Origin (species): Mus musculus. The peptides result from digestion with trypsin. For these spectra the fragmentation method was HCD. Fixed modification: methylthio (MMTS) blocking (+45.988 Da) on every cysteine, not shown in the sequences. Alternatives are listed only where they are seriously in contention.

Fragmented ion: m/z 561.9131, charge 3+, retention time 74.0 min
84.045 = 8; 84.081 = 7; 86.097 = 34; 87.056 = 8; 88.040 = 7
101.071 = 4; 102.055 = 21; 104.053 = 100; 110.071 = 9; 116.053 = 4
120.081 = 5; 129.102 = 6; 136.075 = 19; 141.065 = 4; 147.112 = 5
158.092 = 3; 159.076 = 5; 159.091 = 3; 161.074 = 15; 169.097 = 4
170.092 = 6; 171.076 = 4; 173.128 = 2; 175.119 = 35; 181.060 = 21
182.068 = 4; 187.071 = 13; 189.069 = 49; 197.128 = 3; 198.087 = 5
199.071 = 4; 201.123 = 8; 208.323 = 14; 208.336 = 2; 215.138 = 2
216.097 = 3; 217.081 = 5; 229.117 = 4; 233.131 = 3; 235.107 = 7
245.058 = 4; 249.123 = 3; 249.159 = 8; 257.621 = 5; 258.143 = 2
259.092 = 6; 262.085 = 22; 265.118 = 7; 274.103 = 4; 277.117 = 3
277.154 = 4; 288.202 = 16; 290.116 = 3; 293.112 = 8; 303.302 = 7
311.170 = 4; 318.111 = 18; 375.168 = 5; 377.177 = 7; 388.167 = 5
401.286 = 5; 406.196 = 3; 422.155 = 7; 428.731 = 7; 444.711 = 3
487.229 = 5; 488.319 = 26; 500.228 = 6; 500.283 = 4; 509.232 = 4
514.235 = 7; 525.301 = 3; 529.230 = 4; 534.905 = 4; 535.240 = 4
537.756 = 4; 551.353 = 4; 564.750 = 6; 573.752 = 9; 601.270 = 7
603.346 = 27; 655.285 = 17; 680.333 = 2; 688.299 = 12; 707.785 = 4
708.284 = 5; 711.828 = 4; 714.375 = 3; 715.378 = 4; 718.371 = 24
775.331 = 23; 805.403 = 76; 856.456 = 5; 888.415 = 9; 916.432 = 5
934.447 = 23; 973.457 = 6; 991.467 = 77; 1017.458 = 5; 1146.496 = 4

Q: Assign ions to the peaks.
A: 175.12 is y1; 377.18 is y3; 514.24 is y4; 257.62 is y4²⁺; 601.27 is y5; 688.30 is y6; 775.33 is y7; 388.17 is y7²⁺; 888.42 is y8; 444.71 is y8²⁺; 1017.46 is y9; 509.23 is y9²⁺; 1146.50 is y10; 573.75 is y10²⁺; 655.29 is y11²⁺; 711.83 is y12²⁺; 262.09 is b2; 375.17 is b3; 158.09 is y1-NH3; 500.23 is y9-H2O²⁺; 564.75 is y10-H2O²⁺; 198.09 is b2-CH4SO; 245.06 is b2-NH3; 311.17 is b3-CH4SO; 87.06 is a1; 406.20 is internal LYE; 422.16 is internal YEE; 535.24 is internal LYEE; 84.05 is immonium E-H2O; 86.10 is immonium L/I; 88.04 is immonium D; 102.06 is immonium E; 104.05 is immonium M; 110.07 is immonium H; 136.08 is immonium Y

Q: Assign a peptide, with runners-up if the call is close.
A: NM[+15.9949]LYEELSSSHSDR, 99%
Probable co-eluting peptide: MGESDDSILR (2+, m/z 561.76): 189.07 is b2; 288.20 is y2; 318.11 is b3; 401.29 is y3; 488.32 is y4; 603.35 is y5; 718.37 is y6; 805.40 is y7; 934.45 is y8; 991.47 is y9